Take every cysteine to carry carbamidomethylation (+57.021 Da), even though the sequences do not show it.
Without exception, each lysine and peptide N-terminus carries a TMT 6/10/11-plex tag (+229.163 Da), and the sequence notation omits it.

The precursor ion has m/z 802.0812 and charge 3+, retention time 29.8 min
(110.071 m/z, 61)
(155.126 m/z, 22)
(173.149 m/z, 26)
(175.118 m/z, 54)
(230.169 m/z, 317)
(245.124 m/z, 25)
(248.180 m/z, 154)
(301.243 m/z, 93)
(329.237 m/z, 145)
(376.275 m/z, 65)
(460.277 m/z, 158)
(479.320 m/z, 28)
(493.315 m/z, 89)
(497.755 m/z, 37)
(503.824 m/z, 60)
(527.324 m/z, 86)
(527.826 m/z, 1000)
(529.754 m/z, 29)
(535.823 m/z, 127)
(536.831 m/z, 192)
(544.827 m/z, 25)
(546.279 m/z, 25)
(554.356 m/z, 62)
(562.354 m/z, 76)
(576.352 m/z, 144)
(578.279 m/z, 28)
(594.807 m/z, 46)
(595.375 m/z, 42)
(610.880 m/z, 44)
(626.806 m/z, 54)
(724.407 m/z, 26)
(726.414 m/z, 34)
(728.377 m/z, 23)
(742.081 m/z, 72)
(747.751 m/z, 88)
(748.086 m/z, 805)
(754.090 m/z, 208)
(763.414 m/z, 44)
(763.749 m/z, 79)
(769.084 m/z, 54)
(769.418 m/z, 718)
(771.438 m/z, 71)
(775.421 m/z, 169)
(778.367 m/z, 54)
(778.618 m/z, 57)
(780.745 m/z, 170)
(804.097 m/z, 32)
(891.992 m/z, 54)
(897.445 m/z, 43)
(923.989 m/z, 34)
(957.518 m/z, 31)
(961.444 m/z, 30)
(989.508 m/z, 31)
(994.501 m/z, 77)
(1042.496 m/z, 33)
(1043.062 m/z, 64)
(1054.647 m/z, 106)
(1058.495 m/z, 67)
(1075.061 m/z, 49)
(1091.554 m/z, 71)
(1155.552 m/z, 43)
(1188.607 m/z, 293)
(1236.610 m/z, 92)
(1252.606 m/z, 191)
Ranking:
1) VMPAKS[+79.9663]PPPPGGNM[+15.9949]GIGSR (high)
Formula: C95[13C]8H173N26[15N]2O31PS2 | Theoretical neutral mass: 2403.2210 Da | Matched intensity: 56% | Protein: Myocyte enhancer factor 2aa isoform X1 (mef2aa, A0AB32T6Z3) | Protein positions: 272-290 | Organism: Danio rerio | Precursor neutral mass: 2403.222 Da | Order taken from the database: P3-K5, P10-S18
Ions assigned: 175.118 y1, 230.169 cleaved tag, 245.124 y2-NH3, 301.243 a1, 329.237 b1, 460.277 b2, 493.315 b5^2, 497.755 y11-CH4SO^2, 527.826 b6-H3PO4^2, 529.754 y11^2, 546.279 y12-CH4SO^2, 576.352 b7-H3PO4^2, 578.279 y12^2, 594.807 y13-CH4SO^2, 626.806 y13^2, 769.418 p-H3PO4^3, 780.745 p-CH4SO^3, 897.445 y10-CH4SO, 923.989 y17-H3PO4^2, 961.444 y10, 989.508 y18-H3PO4^2, 994.501 y11-CH4SO, 1054.647 b6-H3PO4, 1058.495 y11, 1091.554 y12-CH4SO, 1155.552 y12, 1188.607 y13-CH4SO, 1252.606 y13

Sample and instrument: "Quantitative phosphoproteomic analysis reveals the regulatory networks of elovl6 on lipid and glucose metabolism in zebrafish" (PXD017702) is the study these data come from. The specimen is from Danio rerio. The sample: material: liver; extract: IMAC phosphopeptide enrichment; tmt mix: wild type and elovl6 knockout livers. Enzymatic digestion was performed using trypsin. The instrument in this experiment was Q Exactive Plus; ions were fragmented by HCD.